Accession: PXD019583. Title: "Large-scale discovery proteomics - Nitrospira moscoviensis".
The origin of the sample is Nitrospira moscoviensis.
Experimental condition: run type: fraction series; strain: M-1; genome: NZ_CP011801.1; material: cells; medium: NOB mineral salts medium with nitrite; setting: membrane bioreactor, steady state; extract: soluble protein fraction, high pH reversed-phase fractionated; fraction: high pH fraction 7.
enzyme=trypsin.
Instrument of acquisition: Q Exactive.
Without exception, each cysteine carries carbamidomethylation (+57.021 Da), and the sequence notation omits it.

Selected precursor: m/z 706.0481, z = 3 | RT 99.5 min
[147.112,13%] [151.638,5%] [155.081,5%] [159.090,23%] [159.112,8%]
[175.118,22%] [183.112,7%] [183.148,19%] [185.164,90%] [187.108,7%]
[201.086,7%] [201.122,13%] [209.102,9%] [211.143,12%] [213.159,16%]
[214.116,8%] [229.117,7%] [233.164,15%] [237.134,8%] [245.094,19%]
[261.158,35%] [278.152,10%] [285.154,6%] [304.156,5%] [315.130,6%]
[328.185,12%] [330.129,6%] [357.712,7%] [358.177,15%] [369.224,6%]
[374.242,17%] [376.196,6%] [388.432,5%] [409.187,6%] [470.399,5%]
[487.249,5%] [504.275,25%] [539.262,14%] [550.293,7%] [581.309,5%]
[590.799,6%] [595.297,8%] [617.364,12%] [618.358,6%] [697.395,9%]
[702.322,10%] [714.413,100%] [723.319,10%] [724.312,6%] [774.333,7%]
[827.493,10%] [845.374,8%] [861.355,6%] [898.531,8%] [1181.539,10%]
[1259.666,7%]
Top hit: IFLAPM[Oxidation]LSAEEALPLSLER
Estimated confidence: confident
Close rivals: none close
Formula: C96H158N22O29S
Monoisotopic mass: 2115.1286 Da
Explained intensity: 38%
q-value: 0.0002
Source protein: CHASE3 domain-containing protein (NITMOv2_4532, A0A0K2GJ01)
Observed mass: 2115.122 Da
Assignments:
175.118	y1
233.164	a2
261.158	b2
304.156	y2
330.129	internal-AEE
357.712	y6++
358.177	internal-PM[Oxidation]L
374.242	b3
487.249	y4-NH3
504.275	y4
617.364	y5
714.413	y6
827.493	y7
898.531	y8